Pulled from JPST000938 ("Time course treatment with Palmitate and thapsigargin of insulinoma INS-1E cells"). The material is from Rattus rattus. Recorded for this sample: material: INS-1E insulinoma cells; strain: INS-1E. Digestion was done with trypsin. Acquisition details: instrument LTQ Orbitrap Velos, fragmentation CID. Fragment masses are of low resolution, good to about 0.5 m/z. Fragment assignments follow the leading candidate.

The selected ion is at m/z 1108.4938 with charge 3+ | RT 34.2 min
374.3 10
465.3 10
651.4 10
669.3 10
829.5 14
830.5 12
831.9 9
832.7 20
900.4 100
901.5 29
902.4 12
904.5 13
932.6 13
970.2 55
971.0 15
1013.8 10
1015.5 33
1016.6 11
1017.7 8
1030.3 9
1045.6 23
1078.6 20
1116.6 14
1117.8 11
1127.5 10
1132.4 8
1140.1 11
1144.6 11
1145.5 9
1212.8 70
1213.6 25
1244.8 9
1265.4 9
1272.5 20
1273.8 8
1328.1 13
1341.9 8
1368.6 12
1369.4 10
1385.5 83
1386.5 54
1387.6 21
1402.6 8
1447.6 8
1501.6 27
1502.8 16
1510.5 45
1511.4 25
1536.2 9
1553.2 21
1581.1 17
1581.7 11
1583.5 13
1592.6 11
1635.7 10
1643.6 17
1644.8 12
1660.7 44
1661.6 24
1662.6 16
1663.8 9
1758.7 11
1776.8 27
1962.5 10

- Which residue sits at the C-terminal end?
  Arginine, R.

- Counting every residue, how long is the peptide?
  Peptide length = 23 residues.

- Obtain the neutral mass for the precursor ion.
  3322.460 Da, which is the difference m/z − 1.00728 multiplied by 3.

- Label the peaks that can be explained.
  669.3 -> y5, 829.5 -> y6, 900.4 -> y7, 1015.5 -> y8, 1144.6 -> y9, 1272.5 -> y10, 1385.5 -> y11, 1660.7 -> y13, 1140.1 -> y16 2+, 1265.4 -> y18 2+, 465.3 -> b1, 651.4 -> b3, 932.6 -> b6, 1045.6 -> b7, 1116.6 -> b8, 970.2 -> b12 2+, 1212.8 -> b16 2+, 1127.5 -> y9-NH3, 1368.6 -> y11-NH3, 1758.7 -> y14-NH3, 904.5 -> a6, 832.7 -> b10 2+ or b17 3+, 1328.1 -> b18 2+ or y20-H2O 2+, 901.5 -> y7 isotope, 1016.6 -> y8 isotope, 1117.8 -> b8 isotope, 1145.5 -> y9 isotope, 1369.4 -> y11-NH3 isotope, 1386.5 -> y11 isotope, 1661.6 -> y13 isotope

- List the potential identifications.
  [+304.2054]-C[+57.0215]GESGHLAK[+304.2054]DC[+57.0215]DLQEDAC[+57.0215]YNC[+57.0215]GR
Est. probability: 0.99

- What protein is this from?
  CCHC-type zinc finger nucleic acid binding protein (Cnbp, P62634, Rattus norvegicus), residues 57 to 79.

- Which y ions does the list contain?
  y5, y6, y7, y8, y9, y10, y11, y13, y16 and y18.

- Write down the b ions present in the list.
  b1, b3, b6, b7, b8, b12 and b16.

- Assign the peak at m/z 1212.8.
  Identity of m/z 1212.8: b16 2+ - the first 16 residues (CGESGHLAKDCDLQED), charge 2+.